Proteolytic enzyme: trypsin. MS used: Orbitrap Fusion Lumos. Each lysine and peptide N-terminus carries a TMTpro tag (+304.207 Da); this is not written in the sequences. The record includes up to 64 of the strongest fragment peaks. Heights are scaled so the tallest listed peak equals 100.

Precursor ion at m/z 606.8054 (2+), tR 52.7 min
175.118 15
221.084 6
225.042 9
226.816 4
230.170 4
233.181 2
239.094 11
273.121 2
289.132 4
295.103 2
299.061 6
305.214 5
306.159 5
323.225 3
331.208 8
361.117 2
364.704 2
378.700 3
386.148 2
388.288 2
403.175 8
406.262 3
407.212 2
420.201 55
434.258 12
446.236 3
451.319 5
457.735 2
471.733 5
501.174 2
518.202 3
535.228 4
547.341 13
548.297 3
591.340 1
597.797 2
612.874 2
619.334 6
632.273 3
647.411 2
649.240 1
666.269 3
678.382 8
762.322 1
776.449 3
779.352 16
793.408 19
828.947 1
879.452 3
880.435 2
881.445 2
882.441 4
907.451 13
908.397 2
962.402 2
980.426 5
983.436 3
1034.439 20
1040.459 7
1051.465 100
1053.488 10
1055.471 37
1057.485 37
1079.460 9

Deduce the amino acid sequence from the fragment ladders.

Precursor m/z = 606.8054, charge = 2+, neutral mass = 1211.596 Da.

The y ladder begins at 19.018 (water plus a proton) and is read from the C-terminus:
y1 175.118: +156.100 = R
y2 306.159: +131.041 = M
y3 420.201: +114.042 = N
y4 535.228: +115.027 = D
y5 666.269: +131.041 = M
y6 779.352: +113.083 = L/I
How far from the last y ion to MH+? 433.25 = E with the terminal +304.21

b ions: N-terminus first, starting mass one proton (1.007):
b1 434.258: +433.251 = E with the terminal +304.21
b2 547.341: +113.083 = L/I
b3 678.382: +131.041 = M
b4 793.408: +115.026 = D
b5 907.451: +114.043 = N
Whole peptide (MH+, less water) minus the last b ion: 287.14 = a gap consistent with M + R, or T + W

ELMDNMR is the matched peptide, and its calculated mass is 1211.596 Da. Caveat: nothing in these steps tells L from I.

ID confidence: 99%
Assignments: 175.12 y1 | 306.16 y2 | 420.20 y3 | 535.23 y4 | 666.27 y5 | 779.35 y6 | 434.26 b1 | 547.34 b2 | 678.38 b3 | 793.41 b4 | 907.45 b5 | 289.13 y2-NH3 | 403.18 y3-NH3 | 518.20 y4-NH3 | 649.24 y5-NH3 | 762.32 y6-NH3 | 406.26 a1 | 879.45 a5 | 597.80 parent-H2O++ | 361.12 internal-MDN | 305.21 tag ion